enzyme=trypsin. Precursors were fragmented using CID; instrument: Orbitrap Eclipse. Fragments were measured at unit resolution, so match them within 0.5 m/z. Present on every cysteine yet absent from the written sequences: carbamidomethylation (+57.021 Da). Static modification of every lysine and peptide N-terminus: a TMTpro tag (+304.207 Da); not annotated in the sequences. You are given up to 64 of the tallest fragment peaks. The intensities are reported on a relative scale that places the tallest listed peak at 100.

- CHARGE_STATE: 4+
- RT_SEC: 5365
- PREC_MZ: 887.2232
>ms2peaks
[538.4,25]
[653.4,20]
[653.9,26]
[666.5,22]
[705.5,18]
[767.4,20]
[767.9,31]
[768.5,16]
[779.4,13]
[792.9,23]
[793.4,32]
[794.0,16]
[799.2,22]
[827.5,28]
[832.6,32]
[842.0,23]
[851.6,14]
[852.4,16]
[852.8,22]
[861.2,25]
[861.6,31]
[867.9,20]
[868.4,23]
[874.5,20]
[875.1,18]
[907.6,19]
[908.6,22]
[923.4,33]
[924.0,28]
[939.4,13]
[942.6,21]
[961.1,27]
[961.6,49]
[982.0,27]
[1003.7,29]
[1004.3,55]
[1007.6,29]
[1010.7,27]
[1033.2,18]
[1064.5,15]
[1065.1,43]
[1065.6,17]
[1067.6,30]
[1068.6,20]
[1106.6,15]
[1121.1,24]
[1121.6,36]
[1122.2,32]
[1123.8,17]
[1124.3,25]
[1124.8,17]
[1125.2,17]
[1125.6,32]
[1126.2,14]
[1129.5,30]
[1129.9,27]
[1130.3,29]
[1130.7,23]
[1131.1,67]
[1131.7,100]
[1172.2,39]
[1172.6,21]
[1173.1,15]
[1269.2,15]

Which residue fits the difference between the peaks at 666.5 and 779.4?
Gap of 112.9 observed, consistent with residue mass 113.1 for leucine or isoleucine (L/I).

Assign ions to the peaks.
y13++ = 1065.1, y14++ = 1121.6, b20+++ = 923.4, b8 = 1067.6, b15++ = 924.0, b7 = 1010.7, y2 = 538.4, b5 = 868.4, y5 = 908.6, y3 = 666.5, b12++ = 767.4, b8 isotope = 1068.6, b10++ = 653.4, b4 = 705.5, b6 = 939.4, y4 = 779.4

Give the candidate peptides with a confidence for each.
* ESLAYAAGHTLDEALDKEDELQSK: confident, 99%

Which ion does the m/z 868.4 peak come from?
The ion b5 gives the peak at m/z 868.4; it corresponds to the first 5 residues (ESLAY), charge 1+.